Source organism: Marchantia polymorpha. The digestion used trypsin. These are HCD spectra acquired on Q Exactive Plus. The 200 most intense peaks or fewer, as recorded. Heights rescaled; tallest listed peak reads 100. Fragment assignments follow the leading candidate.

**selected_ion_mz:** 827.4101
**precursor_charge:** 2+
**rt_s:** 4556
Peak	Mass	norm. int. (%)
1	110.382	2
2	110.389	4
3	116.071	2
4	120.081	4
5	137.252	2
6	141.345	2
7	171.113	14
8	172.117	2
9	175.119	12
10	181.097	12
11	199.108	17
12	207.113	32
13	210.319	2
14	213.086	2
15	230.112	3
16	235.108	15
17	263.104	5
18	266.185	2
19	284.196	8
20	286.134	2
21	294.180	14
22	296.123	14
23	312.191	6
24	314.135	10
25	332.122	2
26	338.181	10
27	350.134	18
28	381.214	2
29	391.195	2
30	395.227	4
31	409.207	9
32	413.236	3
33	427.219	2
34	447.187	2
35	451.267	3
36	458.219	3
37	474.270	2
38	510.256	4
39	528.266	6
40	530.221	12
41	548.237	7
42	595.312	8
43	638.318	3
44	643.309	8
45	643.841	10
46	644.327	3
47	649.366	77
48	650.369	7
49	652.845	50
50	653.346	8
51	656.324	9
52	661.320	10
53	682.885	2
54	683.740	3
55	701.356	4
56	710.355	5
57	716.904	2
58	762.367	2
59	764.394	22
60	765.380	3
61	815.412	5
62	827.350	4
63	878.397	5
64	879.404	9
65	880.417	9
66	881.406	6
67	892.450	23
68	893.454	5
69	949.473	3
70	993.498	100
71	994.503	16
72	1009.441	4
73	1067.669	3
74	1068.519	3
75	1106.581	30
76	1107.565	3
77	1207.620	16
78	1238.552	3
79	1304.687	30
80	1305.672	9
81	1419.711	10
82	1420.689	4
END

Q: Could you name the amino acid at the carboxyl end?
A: Arginine [R].

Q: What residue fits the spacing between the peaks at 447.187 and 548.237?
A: That is a gap of 101.050, so it matches threonine (T) (residue mass 101.048).

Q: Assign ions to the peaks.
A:
175.119 → y1 +R
338.181 → y2 +Y
451.267 → y3 +I
649.366 → y5 +PT
764.394 → y6 +D
892.450 → y7 +Q
993.498 → y8 +T
1106.581 → y9 +I
1207.620 → y10 +T
1304.687 → y11 +P
652.845 → y11^2
1419.711 → y12 +D
710.355 → y12^2
235.108 → b2 +SF
350.134 → b3 +D
447.187 → b4 +P
548.237 → b5 +T
661.320 → b6 +I
762.367 → b7 +T
595.312 → y10-H2O^2
643.841 → y11-H2O^2
644.327 → y11-NH3^2
701.356 → y12-H2O^2
332.122 → b3-H2O
530.221 → b5-H2O
643.309 → b6-H2O
207.113 → a2
171.113 → int. PT-CO
181.097 → int. PT-H2O
199.108 → int. PT
213.086 → int. DP
230.112 → int. TQ
263.104 → int. FD
294.180 → int. PTI-H2O
296.123 → int. DPT-H2O
312.191 → int. PTI
314.135 → int. DPT
413.236 → int. PTIT
427.219 → int. DPTI
656.324 → int. PTITQD
120.081 → F immonium
172.117 → int. PT-CO M+1
650.369 → y5 M+1
653.346 → y11^2 M+1
893.454 → y7 M+1
994.503 → y8 M+1

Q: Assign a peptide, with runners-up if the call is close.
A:
- SFDPTITQDPTIYR | high